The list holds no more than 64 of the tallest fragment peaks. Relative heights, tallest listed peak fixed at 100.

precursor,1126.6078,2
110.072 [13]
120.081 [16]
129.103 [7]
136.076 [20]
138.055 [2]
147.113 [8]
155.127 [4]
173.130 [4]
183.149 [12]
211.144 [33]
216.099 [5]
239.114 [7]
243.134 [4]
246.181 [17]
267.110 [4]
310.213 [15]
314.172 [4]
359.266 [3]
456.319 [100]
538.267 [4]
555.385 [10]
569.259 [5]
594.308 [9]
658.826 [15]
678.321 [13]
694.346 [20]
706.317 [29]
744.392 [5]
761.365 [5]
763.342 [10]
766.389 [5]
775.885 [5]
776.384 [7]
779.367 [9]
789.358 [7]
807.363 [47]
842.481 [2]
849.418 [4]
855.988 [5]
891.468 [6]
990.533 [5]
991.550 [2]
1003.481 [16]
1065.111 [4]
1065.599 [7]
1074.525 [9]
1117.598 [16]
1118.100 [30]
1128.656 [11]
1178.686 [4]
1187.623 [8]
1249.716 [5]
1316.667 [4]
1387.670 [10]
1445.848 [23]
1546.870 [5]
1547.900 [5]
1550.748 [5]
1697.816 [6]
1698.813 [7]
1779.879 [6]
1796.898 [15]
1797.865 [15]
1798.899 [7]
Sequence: [-17.0265]-QISQEHTPVALEAYFVPLVK, 99%
Elemental formula: C106H162N24O30
Explained intensity: 86%
Protein: Serine/threonine-protein phosphatase 2A 65 kDa regulatory subunit A beta isoform (PPP2R1B, P30154)
Protein positions: 126-145
Species: Homo sapiens
Precursor neutral mass: 2251.201 Da
Fragment ions: y1 at 147.113, y2 at 246.181, y3 at 359.266, y4 at 456.319, y5 at 555.385, y9 at 1065.599, y10 at 1178.686, y11 at 1249.716, y13 at 1445.848, y14 at 1546.870, y15²⁺ at 842.481, b5 at 569.259, b6 at 706.317, b7 at 807.363, b9 at 1003.481, b10 at 1074.525, b11 at 1187.623, b11²⁺ at 594.308, b12 at 1316.667, b12²⁺ at 658.826, b13 at 1387.670, b13²⁺ at 694.346, b14 at 1550.748, b14²⁺ at 775.885, b15 at 1697.816, b15²⁺ at 849.418, b16 at 1796.898, y1-H2O at 129.103, b7-H2O at 789.358, b16-NH3 at 1779.879, a6 at 678.321, a7 at 779.367, parent-H2O²⁺ at 1117.598, parent-NH3²⁺ at 1118.100, int PL-CO at 183.149, int PL at 211.144, int SQ at 216.099, int HT at 239.114, int LE at 243.134, int EH at 267.110, int VPL at 310.213, int ALE at 314.172, Imm-H at 110.072, Imm-F at 120.081, Imm-Y at 136.076, b14²⁺ iso1 at 776.384, b15 iso1 at 1698.813

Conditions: This sample is of Homo sapiens origin. Sample details: material: formalin-fixed paraffin-embedded tumor tissue; clinical group: diffuse large B-cell lymphoma; mixed: patient tumor and super-SILAC cell line standard; extract: tryptic peptides, strong anion exchange fractionation. Cleaved with trypsin. Tandem mass spectra were obtained by HCD.